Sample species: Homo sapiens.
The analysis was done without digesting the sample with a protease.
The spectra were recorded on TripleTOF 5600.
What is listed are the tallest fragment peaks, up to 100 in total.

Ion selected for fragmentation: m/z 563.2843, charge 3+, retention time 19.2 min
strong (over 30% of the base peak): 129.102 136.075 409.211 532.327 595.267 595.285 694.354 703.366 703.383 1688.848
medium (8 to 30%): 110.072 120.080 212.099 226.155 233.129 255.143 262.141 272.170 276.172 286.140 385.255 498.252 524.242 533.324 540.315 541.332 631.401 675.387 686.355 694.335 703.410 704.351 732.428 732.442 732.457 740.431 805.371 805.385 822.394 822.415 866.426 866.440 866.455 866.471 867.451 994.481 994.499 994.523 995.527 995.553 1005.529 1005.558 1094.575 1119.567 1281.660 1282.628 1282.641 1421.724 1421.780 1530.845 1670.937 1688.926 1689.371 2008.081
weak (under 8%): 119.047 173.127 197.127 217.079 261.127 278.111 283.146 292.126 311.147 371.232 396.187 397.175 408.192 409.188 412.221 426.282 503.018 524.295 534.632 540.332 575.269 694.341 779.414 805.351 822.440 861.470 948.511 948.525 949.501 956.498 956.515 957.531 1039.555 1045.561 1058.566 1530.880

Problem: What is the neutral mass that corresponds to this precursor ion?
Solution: It comes to 1686.831 Da, via (m/z − 1.00728) × 3.

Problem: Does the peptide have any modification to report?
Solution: Modifications to report: none.

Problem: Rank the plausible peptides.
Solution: {"KPSINYYQVADFKD": 0.99}

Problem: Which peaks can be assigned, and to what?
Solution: 120.080 (imm F); 136.075 (imm Y); 226.155 (b2); 262.141 (y2); 286.140 (VAD internal); 409.211 (y3); 412.221 (PSIN internal); 426.282 (b4); 524.242 (y4); 540.315 (b5); 595.267 (y5); 675.387 (a6); 686.355 (b6-NH3); 694.341 (y6); 703.383 (b6); 805.371 (y7-NH3); 822.394 (y7); 866.440 (b7); 994.499 (b8)